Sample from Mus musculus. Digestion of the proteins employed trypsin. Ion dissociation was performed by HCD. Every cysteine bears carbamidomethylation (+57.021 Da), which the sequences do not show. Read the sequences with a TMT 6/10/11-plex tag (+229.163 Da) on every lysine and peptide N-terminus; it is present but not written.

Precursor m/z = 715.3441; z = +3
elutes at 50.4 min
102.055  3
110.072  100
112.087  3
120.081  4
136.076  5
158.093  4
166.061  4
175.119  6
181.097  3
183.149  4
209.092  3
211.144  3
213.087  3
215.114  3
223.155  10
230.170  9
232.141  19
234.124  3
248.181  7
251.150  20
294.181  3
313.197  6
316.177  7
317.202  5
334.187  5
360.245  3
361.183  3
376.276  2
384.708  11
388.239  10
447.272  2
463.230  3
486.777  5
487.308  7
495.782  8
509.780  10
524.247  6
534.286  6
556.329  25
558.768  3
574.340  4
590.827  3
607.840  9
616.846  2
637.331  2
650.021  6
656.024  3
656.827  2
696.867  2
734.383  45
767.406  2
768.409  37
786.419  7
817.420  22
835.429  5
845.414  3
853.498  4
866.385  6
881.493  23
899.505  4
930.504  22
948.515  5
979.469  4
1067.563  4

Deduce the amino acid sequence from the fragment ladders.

For the precursor at m/z 715.3441 in charge state 3+, the neutral mass is 2143.010 Da.

From the C-terminus, the y series, with water plus one proton (19.018) as its origin:
y1 175.119: +156.101 = R
y2 232.141: +57.022 = G
y3 361.183: +129.042 = E
y4 524.247: +163.064 = Y
y5 637.331: +113.084 = L/I
y6 734.383: +97.052 = P
From: last y ion; to: whole peptide (MH+); difference: 1409.63 = a gap that this step does not resolve

b ladder from the N-terminus, baseline proton = 1.007:
b1 317.202: +316.195 = S with the terminal +229.16
b2 388.239: +71.037 = A
b3 487.308: +99.069 = V
b 866.385: +379.077 = a gap that this step does not resolve
b 979.469: +113.084 = L/I

Joining the ladders at b 979.469 and y 734.383: 431.17 = a gap that this step does not resolve

The steps fix SAV(379.077 Da)L(431.17 Da)PLYEGR, where a mass stands for residues that they leave open. Each L may be isoleucine.

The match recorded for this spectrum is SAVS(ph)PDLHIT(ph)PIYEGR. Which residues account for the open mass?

Gap 379.077 -> S(ph)PD (379.078)
Gap 431.17 -> HIT(ph) (431.157)
Total: 2142.995 Da calculated, 2143.010 Da from the precursor.

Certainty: firm, 99%
Explained peaks: 110.072 Imm-H, 734.383 y6, 768.409 b6-H3PO4, 556.329 b4-H3PO4, 881.493 b7-H3PO4, 817.420 y7-H3PO4, 930.504 y8-H3PO4, 251.150 internal-LH, 232.141 y2, 509.780 b8-H3PO4²⁺, 223.155 internal-LH-CO, 388.239 b2, 230.170 intact tag, 487.308 b3, 534.286 y9-H3PO4²⁺, 175.119 y1, 866.385 b6, 524.247 y4, 317.202 b1, 136.076 Imm-Y, 979.469 b7, 1067.563 y9-H3PO4, 183.149 internal-PI-CO, 158.093 y1-NH3, 213.087 internal-PD, 211.144 internal-PI, 181.097 y3²⁺, 590.827 y10-H3PO4²⁺, 361.183 y3, 558.768 b8²⁺, 463.230 internal-PDLH, 215.114 y2-NH3, 102.055 Imm-E, 360.245 a2, 112.087 Imm-R-NH3, 637.331 y5, 656.827 b10-H3PO4²⁺, 696.867 y12-H3PO4²⁺